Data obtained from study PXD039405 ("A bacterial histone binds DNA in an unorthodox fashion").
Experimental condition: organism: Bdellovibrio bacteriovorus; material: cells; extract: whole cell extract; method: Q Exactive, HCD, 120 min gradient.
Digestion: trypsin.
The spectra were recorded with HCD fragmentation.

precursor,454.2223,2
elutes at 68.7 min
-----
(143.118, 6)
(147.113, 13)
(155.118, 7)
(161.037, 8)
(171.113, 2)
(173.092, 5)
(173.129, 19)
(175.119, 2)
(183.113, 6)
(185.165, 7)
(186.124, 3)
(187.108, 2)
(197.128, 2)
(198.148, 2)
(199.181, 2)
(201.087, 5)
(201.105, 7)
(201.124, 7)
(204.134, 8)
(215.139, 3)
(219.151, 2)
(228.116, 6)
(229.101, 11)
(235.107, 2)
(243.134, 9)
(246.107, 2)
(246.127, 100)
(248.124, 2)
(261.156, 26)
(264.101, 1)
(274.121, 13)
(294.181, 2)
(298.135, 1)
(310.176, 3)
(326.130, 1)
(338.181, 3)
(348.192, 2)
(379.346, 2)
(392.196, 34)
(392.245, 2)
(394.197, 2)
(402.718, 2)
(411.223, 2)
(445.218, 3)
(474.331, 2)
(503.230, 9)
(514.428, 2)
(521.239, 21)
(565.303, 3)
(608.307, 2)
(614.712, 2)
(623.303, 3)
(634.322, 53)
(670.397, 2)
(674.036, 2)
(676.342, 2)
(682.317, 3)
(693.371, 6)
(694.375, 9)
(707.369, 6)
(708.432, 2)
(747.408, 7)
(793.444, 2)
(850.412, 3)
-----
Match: C[+57.0215]IIEMGGK (confident)
Elemental formula: C37H66N10O12S2
Calculated monoisotopic mass: 906.4303 Da
Precursor mass error: -0.3 ppm
Backbone bonds with an ion: 7 of 7
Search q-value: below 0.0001
Measured neutral mass: 906.430 Da
Order taken from the database: none
Annotated peaks: y1 at 147.113; y2-H2O at 186.124; y2-NH3 at 187.108; y2 at 204.134; internal IE-CO at 215.139; internal IE at 243.134; a2 at 246.127; y3 at 261.156; b2 at 274.121; y4 at 392.196; parent-H2O 2+ at 445.218; y5-H2O at 503.230; y5 at 521.239; y6 at 634.322; y7 at 747.408